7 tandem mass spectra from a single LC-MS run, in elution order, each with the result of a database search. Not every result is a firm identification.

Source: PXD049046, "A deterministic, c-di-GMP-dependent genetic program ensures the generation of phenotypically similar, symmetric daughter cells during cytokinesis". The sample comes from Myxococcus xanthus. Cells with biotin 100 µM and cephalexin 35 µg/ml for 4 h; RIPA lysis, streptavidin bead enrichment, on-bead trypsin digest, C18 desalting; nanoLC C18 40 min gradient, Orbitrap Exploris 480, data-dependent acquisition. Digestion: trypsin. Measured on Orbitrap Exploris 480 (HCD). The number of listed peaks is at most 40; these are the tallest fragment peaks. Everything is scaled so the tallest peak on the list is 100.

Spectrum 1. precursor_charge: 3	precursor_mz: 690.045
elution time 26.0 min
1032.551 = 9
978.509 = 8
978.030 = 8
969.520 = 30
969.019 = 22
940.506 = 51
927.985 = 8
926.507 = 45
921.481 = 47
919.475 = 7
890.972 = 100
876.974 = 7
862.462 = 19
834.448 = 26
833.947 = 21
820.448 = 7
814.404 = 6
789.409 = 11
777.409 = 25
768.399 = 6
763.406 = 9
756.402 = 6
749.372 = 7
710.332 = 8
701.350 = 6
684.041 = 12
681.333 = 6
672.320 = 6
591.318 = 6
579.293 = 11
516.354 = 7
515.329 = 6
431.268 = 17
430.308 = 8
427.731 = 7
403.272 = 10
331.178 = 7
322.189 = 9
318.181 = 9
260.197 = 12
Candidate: ILSASRPGGARDEGSVLGGVGL, probable, 90%
Organism: Myxococcus xanthus
Cleavage: one end was not made by the enzyme
Marked peaks: 684.041 -> p-18(3+), 768.399 -> b16-18(2+), 777.409 -> b16(2+), 833.947 -> b17(2+), 834.448 -> b17(2+) M+1, 862.462 -> b18(2+), 890.972 -> b19(2+), 921.481 -> y20(2+), 940.506 -> b20(2+), 969.019 -> b21(2+), 969.520 -> b21(2+) M+1, 978.030 -> y21(2+)

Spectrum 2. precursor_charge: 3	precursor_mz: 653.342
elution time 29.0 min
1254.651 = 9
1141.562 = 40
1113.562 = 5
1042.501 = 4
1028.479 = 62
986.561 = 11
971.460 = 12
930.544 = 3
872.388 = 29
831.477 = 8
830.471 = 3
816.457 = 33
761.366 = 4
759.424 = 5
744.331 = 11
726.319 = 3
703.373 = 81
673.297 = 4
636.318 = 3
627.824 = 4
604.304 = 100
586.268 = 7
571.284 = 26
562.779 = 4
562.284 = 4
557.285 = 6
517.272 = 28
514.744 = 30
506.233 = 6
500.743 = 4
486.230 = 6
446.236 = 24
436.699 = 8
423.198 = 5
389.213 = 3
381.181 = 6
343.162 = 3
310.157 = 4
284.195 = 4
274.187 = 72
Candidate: DLGHYSAQVGLLVSAGDVR selected as M+1, secure, 99%
Organism: Myxococcus xanthus
Marked peaks: 274.187 -> y2, 284.195 -> internal-GLL, 343.162 -> internal-AGDV, 389.213 -> y3, 423.198 -> b4, 436.699 -> b8(2+), 446.236 -> y4, 486.230 -> b9(2+), 506.233 -> b10-17(2+), 514.744 -> b10(2+), 517.272 -> y5, 562.284 -> b11-18(2+), 571.284 -> b11(2+), 586.268 -> b5, 604.304 -> y6, 627.824 -> b12(2+), 673.297 -> b6, 703.373 -> y7, 726.319 -> b7-18, 744.331 -> b7, 816.457 -> y8, 872.388 -> b8, 971.460 -> b9, 986.561 -> y10, 1028.479 -> b10, 1113.562 -> a11, 1141.562 -> b11, 1254.651 -> b12

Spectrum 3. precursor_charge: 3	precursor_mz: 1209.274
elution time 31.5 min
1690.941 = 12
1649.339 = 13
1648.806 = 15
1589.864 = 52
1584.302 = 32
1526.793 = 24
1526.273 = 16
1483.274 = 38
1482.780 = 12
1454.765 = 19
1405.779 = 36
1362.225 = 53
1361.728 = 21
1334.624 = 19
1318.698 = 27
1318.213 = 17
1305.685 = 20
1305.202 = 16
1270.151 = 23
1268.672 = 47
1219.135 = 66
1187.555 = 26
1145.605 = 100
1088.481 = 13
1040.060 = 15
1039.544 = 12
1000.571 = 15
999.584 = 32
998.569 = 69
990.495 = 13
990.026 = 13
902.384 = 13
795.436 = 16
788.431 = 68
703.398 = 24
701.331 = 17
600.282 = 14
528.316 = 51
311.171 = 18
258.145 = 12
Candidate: GISAEDSGGQSVVFPDVC(cam)KTPSPGGPVPLPYPNLGK selected as M+2, probable, 90%
Organism: Myxococcus xanthus
Marked peaks: 258.145 -> b3, 311.171 -> b4-18, 528.316 -> y5, 600.282 -> internal-PDVC(cam)K, 701.331 -> internal-PDVC(cam)KT, 703.398 -> y14(2+), 788.431 -> y7, 795.436 -> y16(2+), 902.384 -> b10, 990.026 -> y19(2+), 998.569 -> y9, 1039.544 -> y20(2+), 1088.481 -> b12, 1145.605 -> y22(2+), 1187.555 -> b13, 1219.135 -> y23(2+), 1268.672 -> y24(2+), 1318.213 -> y25(2+), 1334.624 -> b14, 1361.728 -> y26(2+), 1362.225 -> y26(2+) M+1, 1405.779 -> y14, 1482.780 -> y29(2+), 1483.274 -> y29(2+) M+1, 1526.273 -> y30(2+), 1589.864 -> y16, 1690.941 -> y17

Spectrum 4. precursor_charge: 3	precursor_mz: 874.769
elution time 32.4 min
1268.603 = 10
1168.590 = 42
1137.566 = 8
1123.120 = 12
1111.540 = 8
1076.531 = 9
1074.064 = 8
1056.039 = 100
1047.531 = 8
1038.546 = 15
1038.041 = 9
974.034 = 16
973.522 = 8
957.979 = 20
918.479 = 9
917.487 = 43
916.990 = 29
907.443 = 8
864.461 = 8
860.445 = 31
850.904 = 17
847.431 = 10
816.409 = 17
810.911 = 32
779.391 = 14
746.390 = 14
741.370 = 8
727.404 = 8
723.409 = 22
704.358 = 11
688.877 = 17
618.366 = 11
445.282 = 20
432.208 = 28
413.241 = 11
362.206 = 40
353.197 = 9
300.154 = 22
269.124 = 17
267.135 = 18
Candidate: GTQPQPVTIAFDVMGTDHGPAEVVR, probable, 90%
Organism: Myxococcus xanthus
Cleavage: one end was not made by the enzyme
Marked peaks: 269.124 -> b3-18, 300.154 -> internal-AEV, 727.404 -> y7, 779.391 -> y22(3+), 847.431 -> y8-17, 850.904 -> y16(2+), 864.461 -> y8, 907.443 -> y17(2+), 957.979 -> y18(2+), 1047.531 -> y20-17(2+), 1056.039 -> y20(2+), 1111.540 -> y21-17(2+), 1137.566 -> y11, 1168.590 -> y22(2+), 1268.603 -> y12

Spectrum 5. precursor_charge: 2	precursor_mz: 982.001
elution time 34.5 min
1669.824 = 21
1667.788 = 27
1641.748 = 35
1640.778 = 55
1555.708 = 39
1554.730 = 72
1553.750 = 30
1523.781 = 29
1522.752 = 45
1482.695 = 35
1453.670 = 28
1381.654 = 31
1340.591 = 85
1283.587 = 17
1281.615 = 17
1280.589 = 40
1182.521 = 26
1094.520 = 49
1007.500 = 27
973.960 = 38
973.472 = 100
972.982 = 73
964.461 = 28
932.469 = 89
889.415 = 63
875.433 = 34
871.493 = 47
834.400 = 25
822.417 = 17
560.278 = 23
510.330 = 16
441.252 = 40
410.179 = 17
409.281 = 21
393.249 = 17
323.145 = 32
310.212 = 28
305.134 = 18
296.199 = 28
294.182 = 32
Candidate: VPVLTLGTGTFGGQGDFFK + a sodium ion in place of a proton (+21.982 Da) (site open), probable, 90%
Marked peaks: 294.182 -> y2, 296.199 -> b3, 310.212 -> internal-PVL, 409.281 -> b4, 441.252 -> y3, 510.330 -> b5, 834.400 -> y16(2+), 875.433 -> y17-17(2+), 932.469 -> y18(2+), 1182.521 -> y11, 1340.591 -> y13, 1453.670 -> y14, 1522.752 -> b16, 1554.730 -> y15, 1669.824 -> b17

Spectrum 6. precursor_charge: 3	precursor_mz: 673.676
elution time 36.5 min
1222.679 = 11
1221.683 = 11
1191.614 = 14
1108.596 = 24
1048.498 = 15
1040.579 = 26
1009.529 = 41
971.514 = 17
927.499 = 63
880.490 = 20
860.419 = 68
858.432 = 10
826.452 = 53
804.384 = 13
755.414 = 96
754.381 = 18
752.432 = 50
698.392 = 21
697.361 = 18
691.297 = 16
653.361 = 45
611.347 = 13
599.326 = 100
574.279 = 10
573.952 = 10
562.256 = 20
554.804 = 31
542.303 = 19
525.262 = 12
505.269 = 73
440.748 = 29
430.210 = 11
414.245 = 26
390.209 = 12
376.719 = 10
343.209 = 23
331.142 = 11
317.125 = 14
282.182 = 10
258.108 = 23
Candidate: unidentified

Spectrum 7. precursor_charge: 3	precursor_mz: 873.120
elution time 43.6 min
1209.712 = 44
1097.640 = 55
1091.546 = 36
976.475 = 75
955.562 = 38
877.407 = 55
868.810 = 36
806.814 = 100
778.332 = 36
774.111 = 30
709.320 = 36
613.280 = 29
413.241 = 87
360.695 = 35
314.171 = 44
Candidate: ALEVLPALTDDFEIIVVNDASTDR selected as M+1, uncertain, 60%
Marked peaks: 314.171 -> b3, 413.241 -> b4, 778.332 -> y7, 877.407 -> y8, 976.475 -> y9